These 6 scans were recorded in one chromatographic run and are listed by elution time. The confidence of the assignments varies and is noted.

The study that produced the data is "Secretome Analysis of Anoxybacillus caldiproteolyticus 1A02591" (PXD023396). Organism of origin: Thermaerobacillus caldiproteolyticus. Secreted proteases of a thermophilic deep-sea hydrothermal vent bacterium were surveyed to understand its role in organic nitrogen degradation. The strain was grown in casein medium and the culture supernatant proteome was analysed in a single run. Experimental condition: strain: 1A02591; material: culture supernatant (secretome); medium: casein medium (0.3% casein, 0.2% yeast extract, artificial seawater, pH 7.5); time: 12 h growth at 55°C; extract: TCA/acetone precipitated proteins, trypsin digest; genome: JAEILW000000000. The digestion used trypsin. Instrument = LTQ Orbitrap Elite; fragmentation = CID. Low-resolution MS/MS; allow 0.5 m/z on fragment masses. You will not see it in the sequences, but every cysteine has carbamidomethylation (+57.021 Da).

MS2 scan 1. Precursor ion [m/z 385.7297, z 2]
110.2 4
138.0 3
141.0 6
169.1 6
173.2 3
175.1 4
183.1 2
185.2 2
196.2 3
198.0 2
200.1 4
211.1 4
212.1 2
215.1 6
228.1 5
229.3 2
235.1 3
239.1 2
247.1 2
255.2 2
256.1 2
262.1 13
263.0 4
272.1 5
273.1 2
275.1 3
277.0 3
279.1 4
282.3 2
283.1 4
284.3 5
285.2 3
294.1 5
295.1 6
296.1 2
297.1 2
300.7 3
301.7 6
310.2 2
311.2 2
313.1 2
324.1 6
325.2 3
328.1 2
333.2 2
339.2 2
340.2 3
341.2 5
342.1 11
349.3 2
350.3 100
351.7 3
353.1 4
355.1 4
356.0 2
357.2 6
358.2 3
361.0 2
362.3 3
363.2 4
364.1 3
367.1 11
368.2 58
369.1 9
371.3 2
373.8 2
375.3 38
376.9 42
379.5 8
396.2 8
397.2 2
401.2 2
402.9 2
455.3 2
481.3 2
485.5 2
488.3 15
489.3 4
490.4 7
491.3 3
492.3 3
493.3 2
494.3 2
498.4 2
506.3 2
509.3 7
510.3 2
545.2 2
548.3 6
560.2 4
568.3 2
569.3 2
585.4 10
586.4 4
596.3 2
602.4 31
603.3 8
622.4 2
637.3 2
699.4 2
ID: APNLLSR - secure, 99%
Bonds covered: 6 of 6 | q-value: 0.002
Annotation: 175.1 y1; 262.1 y2; 375.3 y3; 488.3 y4; 602.4 y5; 350.3 y6++; 169.1 b2; 283.1 b3; 396.2 b4; 509.3 b5; 585.4 y5-NH3; 376.9 parent-H2O++; 397.2 b4 iso1; 489.3 y4 iso1; 510.3 b5 iso1; 586.4 y5-NH3 iso1; 603.3 y5 iso1

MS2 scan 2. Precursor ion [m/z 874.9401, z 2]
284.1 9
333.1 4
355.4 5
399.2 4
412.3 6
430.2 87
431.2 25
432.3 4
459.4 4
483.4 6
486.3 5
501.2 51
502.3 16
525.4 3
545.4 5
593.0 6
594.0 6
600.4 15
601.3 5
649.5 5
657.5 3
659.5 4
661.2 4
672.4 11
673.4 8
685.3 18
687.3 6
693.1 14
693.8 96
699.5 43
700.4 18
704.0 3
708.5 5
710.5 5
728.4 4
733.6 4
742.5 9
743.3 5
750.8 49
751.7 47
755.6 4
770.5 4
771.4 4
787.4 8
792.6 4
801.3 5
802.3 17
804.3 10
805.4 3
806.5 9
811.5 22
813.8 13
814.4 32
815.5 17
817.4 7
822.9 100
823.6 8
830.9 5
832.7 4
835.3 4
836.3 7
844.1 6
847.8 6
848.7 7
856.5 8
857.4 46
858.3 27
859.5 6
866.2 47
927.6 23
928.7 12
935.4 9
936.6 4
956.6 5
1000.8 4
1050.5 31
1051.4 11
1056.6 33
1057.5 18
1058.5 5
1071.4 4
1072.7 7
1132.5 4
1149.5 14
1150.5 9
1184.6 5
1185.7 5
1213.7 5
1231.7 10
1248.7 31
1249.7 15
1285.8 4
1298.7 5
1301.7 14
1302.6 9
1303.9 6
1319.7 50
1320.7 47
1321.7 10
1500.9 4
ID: FTNSN[+0.9840]KEIDVVAPGEK - favoured, 70%; FTN[+0.9840]SNKEIDVVAPGEK - outside chance, 20%
The doubt is over which residue is modified.
Annotation (first sequence): 333.1 y3; 430.2 y4; 501.2 y5; 600.4 y6; 699.5 y7; 814.4 y8; 927.6 y9; 1056.6 y10; 1184.6 y11; 593.0 y11++; 693.8 y13++; 750.8 y14++; 935.4 b8; 1050.5 b9; 1149.5 b10; 1248.7 b11; 1319.7 b12; 412.3 y4-H2O; 804.3 b7-H2O; 1132.5 b10-NH3; 1231.7 b11-NH3; 1301.7 b12-H2O; 866.2 parent-H2O++; 431.2 y4 iso1; 502.3 y5 iso1; 601.3 y6 iso1; 700.4 y7 iso1; 815.5 y8 iso1; 928.7 y9 iso1; 936.6 b8 iso1; 1051.4 b9 iso1; 1057.5 y10 iso1; 1150.5 b10 iso1; 1185.7 y11 iso1; 1249.7 b11 iso1; 1320.7 b12 iso1

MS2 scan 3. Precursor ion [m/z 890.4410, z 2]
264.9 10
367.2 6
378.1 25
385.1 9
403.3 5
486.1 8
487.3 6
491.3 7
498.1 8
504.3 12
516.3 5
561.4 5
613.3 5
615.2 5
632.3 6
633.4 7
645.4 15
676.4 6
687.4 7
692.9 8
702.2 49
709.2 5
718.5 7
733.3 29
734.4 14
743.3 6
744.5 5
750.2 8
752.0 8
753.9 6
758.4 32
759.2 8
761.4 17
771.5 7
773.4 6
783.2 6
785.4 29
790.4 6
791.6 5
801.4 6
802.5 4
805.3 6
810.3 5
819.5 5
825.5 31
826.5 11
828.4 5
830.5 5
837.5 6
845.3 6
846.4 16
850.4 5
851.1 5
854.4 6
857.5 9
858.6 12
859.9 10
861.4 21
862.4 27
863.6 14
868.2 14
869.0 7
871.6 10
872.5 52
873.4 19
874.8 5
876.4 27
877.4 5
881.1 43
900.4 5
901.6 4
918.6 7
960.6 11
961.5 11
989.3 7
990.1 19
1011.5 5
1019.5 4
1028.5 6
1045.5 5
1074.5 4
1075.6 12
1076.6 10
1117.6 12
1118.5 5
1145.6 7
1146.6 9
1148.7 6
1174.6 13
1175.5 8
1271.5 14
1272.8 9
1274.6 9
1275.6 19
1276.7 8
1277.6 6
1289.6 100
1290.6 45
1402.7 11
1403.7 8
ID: TYLIN[+0.9840]GQLDEQTQQK - probable, 95%
Bonds covered: 10 of 14 | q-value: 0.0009
Annotation: 403.3 y3; 504.3 y4; 632.3 y5; 761.4 y6; 876.4 y7; 1117.6 y9; 1174.6 y10; 1289.6 y11; 1402.7 y12; 702.2 y12++; 758.4 y13++; 378.1 b3; 491.3 b4; 1019.5 b9; 743.3 y6-H2O; 1271.5 y11-H2O; 773.4 b7-H2O; 645.4 b6-H2O or y11++; 881.1 parent-H2O++; 877.4 y7 iso1; 1118.5 y9 iso1; 1175.5 y10 iso1; 1290.6 y11 iso1; 1403.7 y12 iso1

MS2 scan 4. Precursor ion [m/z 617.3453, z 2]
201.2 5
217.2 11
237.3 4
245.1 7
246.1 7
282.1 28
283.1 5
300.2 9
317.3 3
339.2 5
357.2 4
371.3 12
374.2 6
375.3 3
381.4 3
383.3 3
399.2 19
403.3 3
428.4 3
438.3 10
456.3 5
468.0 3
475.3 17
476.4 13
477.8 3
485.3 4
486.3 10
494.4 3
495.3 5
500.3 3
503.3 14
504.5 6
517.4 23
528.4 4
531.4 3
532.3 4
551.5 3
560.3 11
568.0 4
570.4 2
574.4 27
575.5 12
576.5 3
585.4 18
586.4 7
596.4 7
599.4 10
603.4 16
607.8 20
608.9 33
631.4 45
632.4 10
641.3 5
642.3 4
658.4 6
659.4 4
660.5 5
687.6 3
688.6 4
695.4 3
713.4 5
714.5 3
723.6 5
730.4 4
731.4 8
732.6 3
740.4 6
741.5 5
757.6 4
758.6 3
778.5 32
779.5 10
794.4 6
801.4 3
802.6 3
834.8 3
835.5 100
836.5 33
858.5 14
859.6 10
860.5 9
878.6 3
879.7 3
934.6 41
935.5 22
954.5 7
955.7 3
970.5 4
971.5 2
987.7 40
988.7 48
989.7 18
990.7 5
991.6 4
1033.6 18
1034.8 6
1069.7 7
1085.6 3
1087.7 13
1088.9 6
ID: VTVVGFGAEQVK - secure, 99%
Bonds covered: 10 of 11 | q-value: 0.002
Annotation: 374.2 y3; 503.3 y4; 574.4 y5; 631.4 y6; 778.5 y7; 835.5 y8; 934.6 y9; 1033.6 y10; 517.4 y10++; 201.2 b2; 300.2 b3; 399.2 b4; 456.3 b5; 603.4 b6; 660.5 b7; 731.4 b8; 860.5 b9; 988.7 b10; 1087.7 b11; 357.2 y3-NH3; 485.3 y4-H2O; 486.3 y4-NH3; 282.1 b3-H2O; 438.3 b5-H2O; 585.4 b6-H2O; 713.4 b8-H2O; 970.5 b10-H2O; 1069.7 b11-H2O; 371.3 a4; 428.4 a5; 504.5 y4 iso1; 575.5 y5 iso1; 586.4 b6-H2O iso1; 632.4 y6 iso1; 714.5 b8-H2O iso1; 732.6 b8 iso1; 779.5 y7 iso1; 836.5 y8 iso1; 935.5 y9 iso1; 989.7 b10 iso1; 1034.8 y10 iso1; 1088.9 b11 iso1

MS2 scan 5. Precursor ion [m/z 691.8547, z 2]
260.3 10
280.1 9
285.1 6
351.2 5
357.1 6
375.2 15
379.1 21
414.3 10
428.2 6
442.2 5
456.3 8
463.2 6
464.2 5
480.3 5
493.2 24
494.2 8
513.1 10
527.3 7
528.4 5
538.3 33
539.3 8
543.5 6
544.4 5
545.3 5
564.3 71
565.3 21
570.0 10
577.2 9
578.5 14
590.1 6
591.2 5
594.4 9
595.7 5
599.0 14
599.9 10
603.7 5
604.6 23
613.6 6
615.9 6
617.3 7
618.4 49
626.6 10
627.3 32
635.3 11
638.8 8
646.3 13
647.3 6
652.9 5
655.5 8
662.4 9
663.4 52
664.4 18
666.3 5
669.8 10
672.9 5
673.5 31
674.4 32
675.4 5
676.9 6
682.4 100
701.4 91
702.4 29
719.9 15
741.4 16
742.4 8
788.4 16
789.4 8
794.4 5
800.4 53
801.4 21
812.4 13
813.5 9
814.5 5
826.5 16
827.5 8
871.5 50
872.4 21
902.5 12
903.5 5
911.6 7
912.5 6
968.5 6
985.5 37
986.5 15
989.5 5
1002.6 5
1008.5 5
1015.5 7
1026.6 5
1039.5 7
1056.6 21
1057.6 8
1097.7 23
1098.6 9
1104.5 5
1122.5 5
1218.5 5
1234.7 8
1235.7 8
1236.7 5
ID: EPVANAVYYDIK selected as M+1 - secure, 99%
Bonds covered: 10 of 11 | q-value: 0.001
Annotation: 260.3 y2; 375.2 y3; 538.3 y4; 701.4 y5; 800.4 y6; 871.5 y7; 985.5 y8; 1056.6 y9; 578.5 y10++; 627.3 y11++; 1122.5 b10; 968.5 y8-NH3; 1039.5 y9-NH3; 1234.7 y11-H2O; 379.1 b4-H2O; 493.2 b5-H2O; 564.3 b6-H2O; 663.4 b7-H2O; 826.5 b8-H2O; 989.5 b9-H2O; 1104.5 b10-H2O; 1218.5 b11-NH3; 1235.7 b11 or y11-NH3; 682.4 parent-H2O++; 539.3 y4 iso1; 702.4 y5 iso1; 801.4 y6 iso1; 827.5 b8-H2O iso1; 872.4 y7 iso1; 986.5 y8 iso1; 1057.6 y9 iso1

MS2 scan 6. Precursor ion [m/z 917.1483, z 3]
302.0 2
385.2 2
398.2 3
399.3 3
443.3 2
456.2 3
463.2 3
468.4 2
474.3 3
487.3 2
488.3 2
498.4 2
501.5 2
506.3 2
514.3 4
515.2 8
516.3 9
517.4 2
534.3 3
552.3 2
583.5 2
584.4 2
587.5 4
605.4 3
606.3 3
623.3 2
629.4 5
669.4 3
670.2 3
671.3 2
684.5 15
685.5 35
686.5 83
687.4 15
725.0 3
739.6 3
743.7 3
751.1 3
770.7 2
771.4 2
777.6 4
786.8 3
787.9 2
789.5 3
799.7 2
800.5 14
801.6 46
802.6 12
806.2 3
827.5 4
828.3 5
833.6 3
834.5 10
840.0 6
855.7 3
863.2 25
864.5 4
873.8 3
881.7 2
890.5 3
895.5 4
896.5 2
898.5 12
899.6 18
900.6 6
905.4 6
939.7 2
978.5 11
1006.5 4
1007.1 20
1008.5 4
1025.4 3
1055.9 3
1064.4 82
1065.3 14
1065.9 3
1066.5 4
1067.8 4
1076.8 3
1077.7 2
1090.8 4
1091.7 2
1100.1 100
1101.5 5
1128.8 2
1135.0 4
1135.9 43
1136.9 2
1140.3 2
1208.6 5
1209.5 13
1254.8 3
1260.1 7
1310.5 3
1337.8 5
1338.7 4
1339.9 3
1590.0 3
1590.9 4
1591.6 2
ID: MTTFAAN[+0.9840]GMVATSQPLAAQAGLDILKK - favoured, 80%
Annotation: 501.5 y4; 1337.8 y13; 669.4 y13++; 827.5 y16++; 863.2 y17++; 978.5 y19++; 1064.4 y21++; 1100.1 y22++; 552.3 b5; 623.3 b6; 1025.4 b10; 463.2 b4-H2O; 534.3 b5-H2O; 800.5 y24-H2O+++ or y24-NH3+++; 1338.7 y13 iso1